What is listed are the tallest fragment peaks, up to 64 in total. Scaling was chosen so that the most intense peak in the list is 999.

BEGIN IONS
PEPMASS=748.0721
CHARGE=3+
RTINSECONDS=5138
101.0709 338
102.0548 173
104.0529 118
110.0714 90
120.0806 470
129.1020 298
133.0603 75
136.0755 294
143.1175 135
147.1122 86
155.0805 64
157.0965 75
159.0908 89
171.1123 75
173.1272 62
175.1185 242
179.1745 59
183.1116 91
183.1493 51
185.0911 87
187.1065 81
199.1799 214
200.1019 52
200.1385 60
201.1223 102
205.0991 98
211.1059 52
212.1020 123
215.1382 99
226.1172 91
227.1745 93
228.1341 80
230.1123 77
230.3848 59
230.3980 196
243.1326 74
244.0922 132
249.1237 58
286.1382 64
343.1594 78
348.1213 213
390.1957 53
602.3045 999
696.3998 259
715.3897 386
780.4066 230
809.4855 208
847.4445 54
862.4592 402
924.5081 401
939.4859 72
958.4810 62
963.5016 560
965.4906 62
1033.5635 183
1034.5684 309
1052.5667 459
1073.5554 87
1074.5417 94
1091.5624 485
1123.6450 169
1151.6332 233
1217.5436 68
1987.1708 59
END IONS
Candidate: IERSPLLDQVQTFLPQMAR
Match confidence: 99%
Molecular formula: C99H164N28O29S
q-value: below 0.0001
Protein match: NOP protein chaperone 1 (NOPCHAP1, Q8N5I9)
Order not shown by the fragments: I1-E2, R3-L6, P15-A18
Assignments: 602.3045 -> y5 | 963.5016 -> y8 | 1091.5624 -> y9 | 120.0806 -> Imm-F | 1052.5667 -> b9 | 862.4592 -> y7 | 924.5081 -> b8 | 715.3897 -> y6 | 101.0709 -> Imm-Q | 1034.5684 -> b9-H2O | 696.3998 -> b6 | 175.1185 -> y1 | 1151.6332 -> b10 | 199.1799 -> LL-CO internal | 809.4855 -> b7 | 102.0548 -> Imm-E | 1123.6450 -> a10 | 244.0922 -> DQ internal | 212.1020 -> QT-H2O internal | 104.0529 -> Imm-M | 215.1382 -> a2 | 1074.5417 -> y9-NH3 | 227.1745 -> LL internal | 226.1172 -> PQ internal | 1073.5554 -> y9-H2O | 185.0911 -> SP internal | 228.1341 -> QV internal | 343.1594 -> DQV internal | 230.1123 -> QT internal | 157.0965 -> SP-CO internal | 243.1326 -> b2 | 200.1385 -> QV-CO internal | 249.1237 -> TF internal

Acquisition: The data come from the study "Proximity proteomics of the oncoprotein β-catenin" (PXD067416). Source organism: Homo sapiens. Transfected 293T cells were labelled with biotin, lysed in RIPA buffer, and biotinylated proteins were captured on streptavidin beads and digested on-bead with trypsin. Peptides were run on nano-LC C18 (60 min) with Orbitrap Velos Pro data-dependent CID. Sample conditions: strain: HEK293T; material: cells, streptavidin pull-down of biotinylated proteins; treatment: biotin; dose: 500 µM biotin; time: 3 h biotin labelling; medium: DMEM with 10% fetal bovine serum. The peptides come from proteins digested with trypsin. The instrument was LTQ Orbitrap Velos, and the fragmentation method was HCD.